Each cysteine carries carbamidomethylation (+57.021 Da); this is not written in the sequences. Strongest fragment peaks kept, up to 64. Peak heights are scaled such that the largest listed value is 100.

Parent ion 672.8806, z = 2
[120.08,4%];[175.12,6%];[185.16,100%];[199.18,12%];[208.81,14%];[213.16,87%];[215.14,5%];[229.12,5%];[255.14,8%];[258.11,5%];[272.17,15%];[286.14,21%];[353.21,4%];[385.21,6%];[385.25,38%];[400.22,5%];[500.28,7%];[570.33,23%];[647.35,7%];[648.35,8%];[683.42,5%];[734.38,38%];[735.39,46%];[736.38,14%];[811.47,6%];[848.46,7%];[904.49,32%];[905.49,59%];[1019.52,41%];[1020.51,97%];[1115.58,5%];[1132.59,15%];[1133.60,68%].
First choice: VLIDGLSFDLPR (high, 99%)
Modifications: none; Theoretical neutral mass: 1343.7449 Da; From protein: Energy-dependent translational throttle protein EttA (ettA, A0A9R0P399); Species: Amycolatopsis mediterranei
Matched peaks: a2 = 185.16, b2 = 213.16, y9 = 1019.52, y6 = 734.38, y3 = 385.25, y8 = 904.49, int. IDG = 286.14, y2 = 272.17, y10 = 1132.59, y2-NH3 = 255.14, y4 = 500.28, y5 = 647.35, y1 = 175.12, int. ID = 229.12, y10-NH3 = 1115.58, imm. F = 120.08

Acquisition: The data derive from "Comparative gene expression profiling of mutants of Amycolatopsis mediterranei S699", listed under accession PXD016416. The specimen is from Amycolatopsis mediterranei S699. The sample: material: cells. The digesting enzyme was trypsin. Source instrument: Q Exactive.